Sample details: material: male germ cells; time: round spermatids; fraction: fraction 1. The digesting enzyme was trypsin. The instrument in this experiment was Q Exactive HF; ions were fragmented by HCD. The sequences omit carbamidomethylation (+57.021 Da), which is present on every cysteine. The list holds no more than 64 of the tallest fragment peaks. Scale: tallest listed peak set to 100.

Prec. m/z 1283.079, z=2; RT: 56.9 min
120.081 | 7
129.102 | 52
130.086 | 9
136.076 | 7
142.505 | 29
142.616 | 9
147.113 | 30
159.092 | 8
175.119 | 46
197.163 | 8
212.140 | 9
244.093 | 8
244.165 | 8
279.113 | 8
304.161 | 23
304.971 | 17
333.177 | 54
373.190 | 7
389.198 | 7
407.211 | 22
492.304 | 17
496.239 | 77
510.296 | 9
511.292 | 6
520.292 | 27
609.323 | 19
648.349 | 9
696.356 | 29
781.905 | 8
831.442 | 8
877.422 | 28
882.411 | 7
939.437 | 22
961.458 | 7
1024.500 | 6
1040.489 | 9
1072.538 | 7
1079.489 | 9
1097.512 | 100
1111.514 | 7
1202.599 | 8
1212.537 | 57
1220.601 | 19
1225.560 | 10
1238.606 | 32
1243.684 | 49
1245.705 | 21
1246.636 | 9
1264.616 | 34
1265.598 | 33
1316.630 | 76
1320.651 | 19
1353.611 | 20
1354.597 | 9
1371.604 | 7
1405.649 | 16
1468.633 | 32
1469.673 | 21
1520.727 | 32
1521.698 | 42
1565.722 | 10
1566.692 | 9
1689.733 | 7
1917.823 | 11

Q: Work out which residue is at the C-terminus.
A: Lysine, symbol K.

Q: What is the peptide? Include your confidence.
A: KFMIQGGDFSNQN[+0.9840]GTGGESIYGEK 99%

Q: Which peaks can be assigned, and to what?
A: y11 at 1097.512; y4 at 496.239; y12 at 1212.537; y3 at 333.177; y1-H2O at 129.102; b13 at 1468.633; y1 at 147.113; y6 at 696.356; b8 at 877.422; b4 at 520.292; b3 at 407.211; y9 at 939.437; b12 at 1353.611; y5 at 609.323; y19 at 1917.823; b11 at 1225.560; y1-NH3 at 130.086; b5 at 648.349; y10 at 1040.489; y11-H2O at 1079.489; FM internal at 279.113; QN[+0.9840] internal at 244.093; b10 at 1111.514; F immonium at 120.081; Y immonium at 136.076; b3-H2O at 389.198; MIQ internal at 373.190; y8 at 882.411; b9 at 1024.500

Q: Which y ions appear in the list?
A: y1, y3, y4, y5, y6, y8, y9, y10, y11, y12 and y19.

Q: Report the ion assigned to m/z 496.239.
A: mz=496.239; ion=y4; description=the last 4 residues (YGEK), charge 1+

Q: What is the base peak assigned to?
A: At m/z 1097.512: y11, corresponding to the last 11 residues (GTGGESIYGEK), charge 1+.

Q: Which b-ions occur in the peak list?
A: b3, b4, b5, b8, b9, b10, b11, b12 and b13.